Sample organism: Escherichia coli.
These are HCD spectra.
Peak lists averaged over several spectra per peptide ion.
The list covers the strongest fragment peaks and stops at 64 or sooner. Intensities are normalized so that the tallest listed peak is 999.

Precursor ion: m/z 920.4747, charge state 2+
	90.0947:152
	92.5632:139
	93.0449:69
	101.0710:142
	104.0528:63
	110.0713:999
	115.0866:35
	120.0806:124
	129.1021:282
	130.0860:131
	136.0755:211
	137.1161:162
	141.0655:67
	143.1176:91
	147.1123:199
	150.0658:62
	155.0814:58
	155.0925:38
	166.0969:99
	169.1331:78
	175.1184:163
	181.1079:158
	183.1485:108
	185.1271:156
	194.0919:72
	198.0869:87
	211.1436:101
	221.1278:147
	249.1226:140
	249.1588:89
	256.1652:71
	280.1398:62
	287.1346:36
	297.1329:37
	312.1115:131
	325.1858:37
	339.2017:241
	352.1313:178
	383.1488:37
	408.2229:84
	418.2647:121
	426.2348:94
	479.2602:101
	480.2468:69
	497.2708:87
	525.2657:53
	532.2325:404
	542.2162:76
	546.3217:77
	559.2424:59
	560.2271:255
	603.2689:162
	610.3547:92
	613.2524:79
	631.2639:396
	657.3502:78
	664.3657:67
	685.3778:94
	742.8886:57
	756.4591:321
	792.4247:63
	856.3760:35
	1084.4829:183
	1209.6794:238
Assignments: 147.1123 -> y1, 418.2647 -> y4, 546.3217 -> y5, 756.4591 -> y7, 1209.6794 -> y12, 249.1226 -> b2, 352.1313 -> b3, 560.2271 -> b5, 631.2639 -> b6, 856.3760 -> b9, 1084.4829 -> b11, 129.1021 -> y1-H2O, 130.0860 -> y1-NH3, 542.2162 -> b5-H2O, 613.2524 -> b6-H2O, 221.1278 -> a2, 532.2325 -> a5, 603.2689 -> a6, 155.0814 -> internal PG, 183.1485 -> internal PL-CO, 185.1271 -> internal AI, 211.1436 -> internal PL, 280.1398 -> internal AHA, 287.1346 -> internal QSA, 312.1115 -> internal CAH, 325.1858 -> internal PGAV, 339.2017 -> internal PLQ, 383.1488 -> internal CAHA, 426.2348 -> internal PLQS, 497.2708 -> internal PLQSA, 610.3547 -> internal PLQSAI, 101.0710 -> imm(Q), 110.0713 -> imm(H), 120.0806 -> imm(F)
Interpretation: TFCAHAPGAVEPLQSAIK
Estimated probability: 0.99
Not ruled out: n/a
Formula: C82H130N22O24S | Calculated mass: 1838.9349 Da | Share of listed intensity explained: 69% | From protein: NADH-quinone oxidoreductase subunit F (nuoF, P31979) | Residues: 396-413